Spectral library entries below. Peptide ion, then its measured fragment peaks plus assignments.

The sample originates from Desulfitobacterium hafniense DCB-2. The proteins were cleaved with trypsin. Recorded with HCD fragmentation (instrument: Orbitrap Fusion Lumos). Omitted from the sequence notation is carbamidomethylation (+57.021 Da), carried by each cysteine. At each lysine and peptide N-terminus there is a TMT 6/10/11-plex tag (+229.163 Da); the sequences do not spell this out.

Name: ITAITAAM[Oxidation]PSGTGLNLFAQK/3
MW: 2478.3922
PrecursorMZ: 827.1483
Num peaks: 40
120.082 7 imm. F
157.099 11
178.253 28
200.141 10 int. LN-28
224.105 8 int. PSG-18
228.136 11 int. LN
230.172 54 whole tag
242.116 9 int. PSG
315.263 13 a1
325.154 13
343.165 9 int. PSGT
343.258 26 b1
356.237 40
365.243 15
376.280 47 y1
382.176 7
391.757 36
400.761 7
444.307 23 b2
485.276 8
487.313 9 y2-17
504.340 48 y2
513.272 8 int. PSGTGL
515.345 76 b3
575.377 75 y3
600.434 9 a4
628.429 73 b4
685.452 8
711.467 51 b5-18
722.447 77 y4
729.478 67 b5
782.504 30 b6-18
800.515 70 b6
835.532 29 y5
871.553 100 b7
949.575 33 y6
954.590 29 b8-64
1018.590 41 b8
1119.683 13 y8
1461.840 15 y12
Probability correct: 99%

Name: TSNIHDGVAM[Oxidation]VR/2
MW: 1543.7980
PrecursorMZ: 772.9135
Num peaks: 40
110.072 12 imm. H
175.121 21 y1
178.252 8
230.172 25 whole tag
274.190 10 y2
303.226 7 a1
331.221 10 b1
418.254 10 b2
449.240 9 b6^2
449.741 11
477.750 17 b7^2
478.252 21 b7^2 13C
504.303 8 a3
513.288 6
513.789 15
527.787 10
532.298 29 b3
563.305 8
584.357 57 y6-64
604.824 9
617.388 18 a4
645.383 20 b4
699.384 8 y7-64
720.392 10
732.410 7
741.415 100
782.442 7 b5
836.444 10 y8-64
837.447 12
897.471 18 b6
898.474 20 b6 13C
955.495 7
1025.566 7
1026.569 13
1054.564 7
1151.608 13
1252.657 11
1323.693 29
1324.692 30
1326.702 17
Probability correct: 99%

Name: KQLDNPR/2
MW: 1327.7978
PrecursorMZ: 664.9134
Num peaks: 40
147.093 5
158.094 5 y1-17
175.120 33 y1
178.252 14
212.141 5
230.172 31 whole tag
255.147 19 y2-17
272.174 29 y2
335.138 6
344.253 6
368.208 5 y3-18
369.191 26 y3-17
386.218 100 y3
400.796 8
472.308 37 b4^2
501.246 5 y4
529.329 16 b5^2
559.439 7 a1
587.435 13 b1
634.897 11
647.886 6
656.399 30 parent-17^2
715.495 9 b2
742.391 8 y6
785.481 7
786.479 9
789.486 8
828.579 5 b3
871.620 5
899.525 7
903.528 6
943.607 73 b4
1057.650 22 b5
1099.652 12
1111.664 5
1153.666 18
1156.672 13
1170.692 68
1171.690 72
1174.696 67
Probability correct: 99%

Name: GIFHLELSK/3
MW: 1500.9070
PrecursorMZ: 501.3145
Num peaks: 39
110.072 49 imm. H
120.082 4 imm. F
197.131 1
215.142 5 int. LE-28
223.158 2 y2-18^2
230.173 13 whole tag
243.137 4 int. LE
251.153 2 int. HL
285.138 1 int. FH
287.195 6 b1
320.714 3
328.712 8
342.709 33 b4^2
362.187 1
372.286 11 a2
376.281 13 y1
385.255 2
399.252 5 b5^2
399.297 2
400.281 33 b2
417.308 1
449.777 1
463.314 35 y2
463.774 7 b6^2
473.334 2
503.361 2
519.356 15 a3
546.349 2
547.351 100 b3
558.388 1 y3-18
576.399 29 y3
595.348 1
656.416 9 a4
684.411 19 b4
687.432 7 y4-18
705.443 29 y4
708.433 1
818.528 10 y5
926.540 1 b6
Probability correct: 99%

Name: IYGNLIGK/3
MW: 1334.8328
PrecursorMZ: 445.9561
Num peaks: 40
110.072 2
120.082 3
136.077 6 imm. Y
155.119 2
156.078 2
169.135 2
172.073 2 int. GN
173.151 3
176.161 2
183.114 3
186.154 2
188.161 2
199.182 2
219.149 3
230.172 41 whole tag
240.136 2
315.262 11 a1
332.224 2
333.226 2
343.257 24 b1
359.031 2
360.032 5
376.279 9 y1
389.226 2
389.727 2
432.299 2
433.301 100 y2
478.327 2 a2
506.322 16 b2
546.386 17 y3
548.279 5
563.344 24 b3
580.369 2
632.366 5
649.393 24 a4
677.388 77 b4
695.333 2
733.515 2
762.478 12 a5
790.473 10 b5
Probability correct: 99%